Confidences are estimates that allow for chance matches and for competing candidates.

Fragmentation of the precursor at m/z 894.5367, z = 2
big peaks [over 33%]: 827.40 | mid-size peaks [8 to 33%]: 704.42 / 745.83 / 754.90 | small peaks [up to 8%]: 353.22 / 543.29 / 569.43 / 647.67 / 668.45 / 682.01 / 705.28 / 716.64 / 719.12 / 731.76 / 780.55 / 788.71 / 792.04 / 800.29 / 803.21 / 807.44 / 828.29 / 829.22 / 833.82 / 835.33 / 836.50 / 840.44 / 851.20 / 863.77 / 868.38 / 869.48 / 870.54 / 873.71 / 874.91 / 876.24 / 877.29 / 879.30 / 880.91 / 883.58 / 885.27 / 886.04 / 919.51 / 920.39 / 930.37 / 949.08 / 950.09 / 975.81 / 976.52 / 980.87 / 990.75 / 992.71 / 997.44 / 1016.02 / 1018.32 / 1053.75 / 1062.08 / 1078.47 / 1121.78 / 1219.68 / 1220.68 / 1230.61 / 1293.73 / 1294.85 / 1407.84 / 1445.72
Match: [TMT6plex]-LLIVSNPVDILTYV
Chance of being right: 55%
Alternatives: [TMT6plex]-IIIVSNPVDILTYV (confidence 15%)
Precursor neutral mass: 1787.059 Da
Assigned peaks (best match):
869.48 → b6
870.54 → b6 isotope

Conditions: The sample was taken from Rattus norvegicus. Proteins were proteolysed with trypsin. These are CID spectra acquired on Orbitrap Fusion Lumos. Fragment m/z values are accurate only to about 0.5.